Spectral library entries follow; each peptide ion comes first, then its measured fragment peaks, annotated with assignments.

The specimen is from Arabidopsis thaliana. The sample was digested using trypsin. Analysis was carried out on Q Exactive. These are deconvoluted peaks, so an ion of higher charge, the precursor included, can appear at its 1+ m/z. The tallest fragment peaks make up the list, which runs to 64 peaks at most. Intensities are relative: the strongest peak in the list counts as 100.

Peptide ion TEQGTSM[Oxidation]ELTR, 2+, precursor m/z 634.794
136.015 8
136.739 7
144.800 8
145.462 7
146.692 9
150.845 8
172.071 9
175.118 30 y1
176.805 11
177.912 12
181.517 9
203.102 39 a2
213.085 10 b2-H2O
219.402 11
225.113 9
229.278 10
254.452 12
276.165 12 y2
282.298 12
300.938 10
301.096 11
379.207 11
444.704 13
472.259 13
510.739 36 y9-H2O 2+
534.253 12
610.092 13
665.322 28 y5
686.366 15
718.705 13
752.357 16 y6
826.259 13
839.359 16
841.276 15
846.427 34 y8-CH4SO
910.427 100 y8
974.477 15
1038.477 24 y9
1116.802 18
1139.849 24
1259.566 15
Certainty: confident

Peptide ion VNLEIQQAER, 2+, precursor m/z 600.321
120.080 7
122.080 7
133.085 12
147.112 7
150.057 3
157.096 10
169.096 8
175.118 14 y1
177.111 3
183.112 6
186.122 6 a2
197.091 10 b2-NH3
197.127 3
200.138 10 internal-NL-CO
201.122 3
205.099 10
212.101 18
214.117 51 b2
215.137 7 internal-LE-CO
228.133 8 internal-NL
243.132 9 internal-LE
244.164 11
249.121 3
269.122 7
294.179 5
304.159 3 y2
311.169 6
327.200 14 b3
337.185 6
340.195 7
368.191 3
375.196 9 y3
411.221 9
414.268 4
415.251 6
431.231 3
436.251 3
439.216 6 b4-NH3
456.241 6 b4
503.254 17 y4
510.289 4
518.265 29
535.277 3
597.319 6
614.284 6 y5-NH3
631.307 45 y5
631.352 7
635.298 4
718.379 100
724.347 5
744.394 91 y6
753.410 4
817.447 29
839.370 12
855.425 7 y7-H2O
873.437 76 y7
931.490 12
950.404 10
967.435 8
986.521 74 y8
1028.543 26
1085.564 5
1100.562 13 y9
1111.528 5
Certainty: confident